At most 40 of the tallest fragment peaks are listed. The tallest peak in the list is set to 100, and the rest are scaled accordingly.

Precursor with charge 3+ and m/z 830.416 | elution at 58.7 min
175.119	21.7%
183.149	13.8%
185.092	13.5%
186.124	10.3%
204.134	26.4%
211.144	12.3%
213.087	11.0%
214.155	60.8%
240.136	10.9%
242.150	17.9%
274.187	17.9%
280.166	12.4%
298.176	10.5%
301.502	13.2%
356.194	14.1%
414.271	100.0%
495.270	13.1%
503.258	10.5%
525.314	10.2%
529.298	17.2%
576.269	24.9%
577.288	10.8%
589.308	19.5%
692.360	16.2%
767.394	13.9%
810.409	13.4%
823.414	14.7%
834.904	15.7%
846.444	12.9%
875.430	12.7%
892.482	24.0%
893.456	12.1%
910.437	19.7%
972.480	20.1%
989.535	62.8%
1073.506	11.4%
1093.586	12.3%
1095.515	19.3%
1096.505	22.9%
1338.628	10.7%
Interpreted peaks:
mz,ion
204.134,y2 +GK
414.271,y4 +PI
529.298,y5 +D
692.360,y6 +Y
892.482,y8 +SL
989.535,y9 +P
495.270,y9^2
242.150,b2 +(cam)-AL
356.194,b3 +N
503.258,b4 +F
875.430,b7 +EKD
1095.515,b9 +YG
186.124,y2-H2O
214.155,a2
183.149,internal-PI-CO
185.092,internal-PS
211.144,internal-PI
213.087,internal-DP
280.166,internal-PSL-H2O
298.176,internal-PSL
576.269,internal-PSLYD
Sequence: (cam)-ALNFEKDYGIEYPSLYDPIGK - 75%

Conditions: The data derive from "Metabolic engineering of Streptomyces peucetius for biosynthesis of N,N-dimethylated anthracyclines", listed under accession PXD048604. Organism: Streptomyces peucetius subsp. caesius. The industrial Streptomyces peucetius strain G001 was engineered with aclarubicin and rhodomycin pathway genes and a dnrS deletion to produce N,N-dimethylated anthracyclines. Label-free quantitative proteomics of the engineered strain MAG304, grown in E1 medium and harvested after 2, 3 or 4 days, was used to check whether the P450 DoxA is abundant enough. Cleaved with trypsin. Peptides were fragmented with HCD and the spectra were recorded on Q Exactive HF.